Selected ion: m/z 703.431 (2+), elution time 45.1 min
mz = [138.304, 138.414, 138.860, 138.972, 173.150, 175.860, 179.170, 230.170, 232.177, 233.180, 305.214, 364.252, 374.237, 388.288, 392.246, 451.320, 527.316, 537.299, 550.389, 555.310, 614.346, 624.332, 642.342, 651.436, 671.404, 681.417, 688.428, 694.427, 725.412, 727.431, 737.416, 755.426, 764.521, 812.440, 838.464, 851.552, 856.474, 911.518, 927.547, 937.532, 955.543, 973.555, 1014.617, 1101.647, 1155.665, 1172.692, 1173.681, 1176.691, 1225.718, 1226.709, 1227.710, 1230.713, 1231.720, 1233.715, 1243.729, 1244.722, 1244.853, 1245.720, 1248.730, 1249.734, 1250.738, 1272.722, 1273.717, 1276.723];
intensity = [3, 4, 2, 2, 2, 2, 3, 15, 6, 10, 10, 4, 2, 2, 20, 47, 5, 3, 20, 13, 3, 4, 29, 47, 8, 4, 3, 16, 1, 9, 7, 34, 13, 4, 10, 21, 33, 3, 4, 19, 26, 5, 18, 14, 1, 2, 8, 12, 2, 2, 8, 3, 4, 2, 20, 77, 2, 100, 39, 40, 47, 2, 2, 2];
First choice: (tmtpro)-SYSITVK(tmtpro)
Reliability: very strong
Alternative assignments: none
Chemical formula: C52[13C]14H110N10[15N]4O18
Calculated monoisotopic mass: 1404.8474 Da
Share of listed intensity explained: 47%
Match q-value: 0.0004
Organism: Mus musculus
Measured neutral mass: 1404.847 Da
Termini: one end was not made by the enzyme
Fragment ions:
* 305.214 = whole tag
* 364.252 = a1
* 392.246 = b1
* 451.320 = y1
* 527.316 = a2
* 537.299 = b2-H2O
* 550.389 = y2
* 555.310 = b2
* 614.346 = a3
* 624.332 = b3-H2O
* 642.342 = b3
* 651.436 = y3
* 694.427 = precursor-H2O++
* 727.431 = a4
* 737.416 = b4-H2O
* 755.426 = b4
* 764.521 = y4
* 838.464 = b5-H2O
* 851.552 = y5
* 856.474 = b5
* 927.547 = a6
* 937.532 = b6-H2O
* 955.543 = b6
* 1014.617 = y6

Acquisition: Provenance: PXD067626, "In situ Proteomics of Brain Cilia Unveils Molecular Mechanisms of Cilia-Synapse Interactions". Taxon: Mus musculus. Sample conditions: extract: streptavidin-enriched biotinylated proteins; fraction: fraction 8. Protein digestion was performed with trypsin. The spectra were recorded with HCD fragmentation.